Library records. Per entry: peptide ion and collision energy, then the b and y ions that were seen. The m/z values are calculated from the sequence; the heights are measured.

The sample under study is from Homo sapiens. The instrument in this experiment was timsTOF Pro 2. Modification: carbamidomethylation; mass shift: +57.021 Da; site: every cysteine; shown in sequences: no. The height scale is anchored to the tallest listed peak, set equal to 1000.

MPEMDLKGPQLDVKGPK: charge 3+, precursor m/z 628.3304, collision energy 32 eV
    301.19 : 812 "y3"
    358.14 : 496 "b3"
    429.28 : 368 "y4"
    491.29 : 549 "y9^2"
    519.80 : 850 "y10^2"
    528.35 : 549 "y5"
    583.85 : 143 "y11^2"
    604.21 : 504 "b5"
    640.39 : 857 "y12^2"
    643.38 : 729 "y6"
    678.32 : 451 "b12^2"
    697.90 : 940 "y13^2"
    756.46 : 384 "y7"
    763.42 : 1000 "y14^2"
    827.95 : 699 "y15^2"
    845.39 : 203 "b7"
    876.47 : 346 "y16^2"
    884.52 : 955 "y8"
    902.41 : 68 "b8"
    981.57 : 542 "y9"
    1038.59 : 534 "y10"
    1166.69 : 150 "y11"
    1279.77 : 466 "y12"

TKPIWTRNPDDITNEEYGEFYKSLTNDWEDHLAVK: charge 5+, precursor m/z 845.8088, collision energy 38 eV
    230.15 : 448 "b2"
    317.22 : 621 "y3"
    341.70 : 509 "y6^2"
    430.30 : 354 "y4"
    440.29 : 1000 "b4"
    499.26 : 836 "y8^2"
    567.36 : 500 "y5"
    605.32 : 888 "b10^2"
    613.79 : 405 "y10^2"
    662.84 : 621 "b11^2"
    682.39 : 715 "y6"
    720.86 : 965 "y12^2"
    764.38 : 689 "y13^2"
    769.90 : 741 "b13^2"
    811.43 : 190 "y7"
    826.92 : 595 "b14^2"
    828.42 : 707 "y14^2"
    909.95 : 983 "y15^2"
    955.97 : 586 "b16^2"
    983.49 : 293 "y16^2"
    997.51 : 672 "y8"
    997.56 : 509 "b8"
    1048.01 : 854 "y17^2"
    1158.05 : 672 "y19^2"
    1222.57 : 811 "y20^2"
    1226.58 : 879 "y10"
    1287.10 : 509 "y21^2"
    1324.66 : 172 "b11"
    1394.64 : 440 "y23^2"
    1527.74 : 198 "y13"

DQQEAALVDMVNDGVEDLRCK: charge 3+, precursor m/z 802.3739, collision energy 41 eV
    244.09 : 379 "b2"
    372.15 : 471 "b3"
    463.24 : 326 "y3"
    501.19 : 1000 "b4"
    546.26 : 304 "y9^2"
    572.23 : 344 "b5"
    576.33 : 418 "y4"
    603.28 : 339 "y10^2"
    643.27 : 903 "b6"
    691.36 : 229 "y5"
    718.34 : 771 "y12^2"
    756.35 : 260 "b7"
    775.85 : 396 "y13^2"
    820.40 : 242 "y6"
    825.38 : 568 "y14^2"
    855.42 : 300 "b8"
    881.93 : 370 "y15^2"
    917.45 : 604 "y16^2"
    919.47 : 264 "y7"
    952.96 : 370 "y17^2"
    976.49 : 260 "y8"
    1017.49 : 330 "y18^2"
    1081.51 : 560 "y19^2"
    1091.52 : 163 "y9"
    1200.56 : 203 "b11"
    1205.56 : 238 "y10"
    1304.63 : 123 "y11"
    1435.67 : 247 "y12"
    1550.69 : 260 "y13"

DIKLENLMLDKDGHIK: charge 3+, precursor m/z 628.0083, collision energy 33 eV
    229.12 : 280 "b2"
    260.20 : 427 "y2"
    349.20 : 375 "y6^2"
    357.21 : 251 "b3"
    406.72 : 578 "y7^2"
    454.28 : 251 "y4"
    463.26 : 384 "y8^2"
    470.30 : 536 "b4"
    528.78 : 441 "y9^2"
    535.80 : 564 "b9^2"
    569.30 : 972 "y5"
    585.32 : 199 "y10^2"
    593.31 : 275 "b10^2"
    599.34 : 332 "b5"
    642.34 : 355 "y11^2"
    657.36 : 322 "b11^2"
    697.40 : 204 "y6"
    706.86 : 526 "y12^2"
    713.38 : 834 "b6"
    714.87 : 261 "b12^2"
    763.41 : 668 "y13^2"
    811.91 : 351 "b14^2"
    812.43 : 270 "y7"
    826.47 : 218 "b7"
    827.45 : 1000 "y14^2"
    868.46 : 327 "b15^2"
    925.51 : 673 "y8"
    957.51 : 109 "b8"
    1056.55 : 199 "y9"
    1070.59 : 118 "b9"
    1169.63 : 370 "y10"
    1185.62 : 156 "b10"
    1283.68 : 100 "y11"

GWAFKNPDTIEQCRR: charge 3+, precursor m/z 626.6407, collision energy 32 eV
    481.75 : 635 "y7^2"
    539.26 : 472 "y8^2"
    587.79 : 428 "y9^2"
    644.81 : 1000 "y10^2"
    708.85 : 887 "y11^2"
    782.39 : 572 "y12^2"
    817.91 : 365 "y13^2"

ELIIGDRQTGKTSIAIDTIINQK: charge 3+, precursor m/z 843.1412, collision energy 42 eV
    356.22 : 742 "b3"
    389.21 : 433 "y3"
    416.23 : 516 "y7^2"
    502.30 : 103 "y4"
    641.35 : 825 "b6"
    656.86 : 464 "b12^2"
    716.43 : 752 "y6"
    792.44 : 948 "b15^2"
    831.46 : 1000 "y7"
    925.51 : 670 "b8"
    944.54 : 454 "y8"
    1015.58 : 516 "y9"
    1026.56 : 381 "b9"
    1083.58 : 217 "b10"
    1086.60 : 454 "y20^2"
    1128.66 : 433 "y10"

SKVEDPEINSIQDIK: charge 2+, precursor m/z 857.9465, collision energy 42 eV
    260.20 : 151 "y2"
    315.20 : 555 "b3"
    375.22 : 563 "y3"
    444.25 : 76 "b4"
    503.28 : 546 "y4"
    559.27 : 1000 "b5"
    656.32 : 496 "b6"
    785.37 : 487 "b7"
    817.44 : 496 "y7"
    898.45 : 420 "b8"
    930.53 : 252 "y8"
    1156.62 : 168 "y10"
    1212.61 : 412 "b11"
    1271.65 : 210 "y11"
    1340.67 : 252 "b12"
    1400.69 : 370 "y12"
    1499.76 : 403 "y13"

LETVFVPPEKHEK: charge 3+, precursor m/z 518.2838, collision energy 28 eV
    413.21 : 259 "y3"
    432.73 : 1000 "y7^2"
    443.25 : 232 "b4"
    482.27 : 366 "y8^2"
    541.31 : 790 "y4"
    555.80 : 80 "y9^2"
    605.33 : 438 "y10^2"
    655.86 : 496 "y11^2"
    720.38 : 433 "y12^2"
    767.40 : 192 "y6"
    864.46 : 232 "y7"
    963.53 : 214 "y8"
    1110.59 : 183 "y9"

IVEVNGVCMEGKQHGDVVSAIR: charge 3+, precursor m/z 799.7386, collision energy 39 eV
    213.16 : 935 "b2"
    342.20 : 514 "b3"
    441.27 : 757 "b4"
    698.37 : 495 "y13^2"
    763.89 : 280 "y14^2"
    816.46 : 84 "y8"
    843.91 : 617 "y15^2"
    893.44 : 738 "y16^2"
    921.95 : 897 "y17^2"
    978.97 : 626 "y18^2"
    1028.51 : 729 "y19^2"
    1093.03 : 860 "y20^2"
    1131.52 : 1000 "b10"
    1142.56 : 430 "y21^2"

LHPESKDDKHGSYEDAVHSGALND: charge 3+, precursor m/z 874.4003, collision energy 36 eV
    251.15 : 854 "b2"
    477.25 : 447 "b4"
    489.23 : 342 "y5"
    594.29 : 1000 "b10^2"
    713.32 : 642 "y7"
    747.85 : 610 "b13^2"
    812.39 : 333 "y8"
    850.39 : 642 "y16^2"
    883.43 : 382 "y9"
    922.43 : 463 "b8"
    1131.01 : 748 "b21^2"
    1186.03 : 521 "y22^2"
    1187.56 : 463 "b22^2"
    1187.58 : 463 "b10"
    1290.56 : 350 "y12"

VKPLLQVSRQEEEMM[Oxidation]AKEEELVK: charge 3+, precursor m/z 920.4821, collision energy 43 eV
    228.17 : 689 "b2"
    246.18 : 1000 "y2"
    488.31 : 397 "y4"
    546.78 : 491 "y9^2"
    612.30 : 528 "y10^2"
    617.35 : 348 "y5"
    679.45 : 385 "b6"
    746.39 : 652 "y6"
    768.92 : 727 "b13^2"
    945.53 : 435 "y8"
    991.46 : 534 "y16^2"
    1092.56 : 130 "y9"
    1105.03 : 453 "y18^2"
    1161.57 : 435 "y19^2"
    1201.09 : 590 "b20^2"
    1218.11 : 422 "y20^2"
    1257.63 : 348 "b21^2"
    1266.64 : 397 "y21^2"
    1330.69 : 882 "y22^2"
    1536.84 : 130 "b13"

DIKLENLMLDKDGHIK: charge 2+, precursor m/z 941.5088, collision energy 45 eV
    569.30 : 592 "y5"
    697.40 : 495 "y6"
    713.38 : 1000 "b6"
    812.43 : 340 "y7"
    925.51 : 340 "y8"
    1169.63 : 204 "y10"
    1283.68 : 223 "y11"
    1313.71 : 408 "b11"
    1412.72 : 641 "y12"